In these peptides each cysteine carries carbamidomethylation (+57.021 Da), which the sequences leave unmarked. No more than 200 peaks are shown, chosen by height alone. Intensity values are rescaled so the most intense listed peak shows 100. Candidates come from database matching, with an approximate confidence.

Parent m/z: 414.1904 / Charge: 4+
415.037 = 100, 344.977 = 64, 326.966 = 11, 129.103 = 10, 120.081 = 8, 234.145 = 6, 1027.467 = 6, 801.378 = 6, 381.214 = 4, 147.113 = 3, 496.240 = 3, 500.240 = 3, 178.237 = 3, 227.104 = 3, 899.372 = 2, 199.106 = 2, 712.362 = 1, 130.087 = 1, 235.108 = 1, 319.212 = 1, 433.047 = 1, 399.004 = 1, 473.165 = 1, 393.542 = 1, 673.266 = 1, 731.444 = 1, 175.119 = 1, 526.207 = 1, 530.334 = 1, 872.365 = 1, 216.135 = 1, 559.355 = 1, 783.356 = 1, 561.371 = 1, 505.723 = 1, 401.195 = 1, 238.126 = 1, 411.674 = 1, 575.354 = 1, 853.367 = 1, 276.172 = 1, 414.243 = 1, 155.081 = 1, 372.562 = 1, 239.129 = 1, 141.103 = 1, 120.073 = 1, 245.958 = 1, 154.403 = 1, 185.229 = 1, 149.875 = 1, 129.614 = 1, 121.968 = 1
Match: KFMEQHPEMDFSK
Assignment confidence: 99%
PTMs: none | Molecular formula: C73H108N18O22S2 | Calculated mass: 1652.7327 Da | Precursor error: -0.1 ppm | Share of listed intensity explained: 20% | Bonds covered: 7 of 12 | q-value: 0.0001
Annotation:
- y1-H2O, 129.103
- immonium F, 120.081
- y2, 234.145
- b8, 1027.467
- b6, 801.378
- y3, 381.214
- y1, 147.113
- y4, 496.240
- y1-NH3, 130.087
- int(MEQH), 526.207
- y2-H2O, 216.135
- b6-H2O, 783.356
- b8-NH3++, 505.723
- b6++, 401.195
- y7, 853.367
- b2, 276.172

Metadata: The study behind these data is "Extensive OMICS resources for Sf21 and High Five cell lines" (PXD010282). Species listed for the study: Spodoptera frugiperda and Trichoplusia ni. Experimental condition: strain: High Five; material: cells; extract: tryptic peptides, high pH reversed-phase prefractionated; method: MaxQuant Andromeda peak list, HCD FTMS. Digestion: trypsin. Processing: isotope clusters collapsed and converted to charge 1; other peaks left as measured.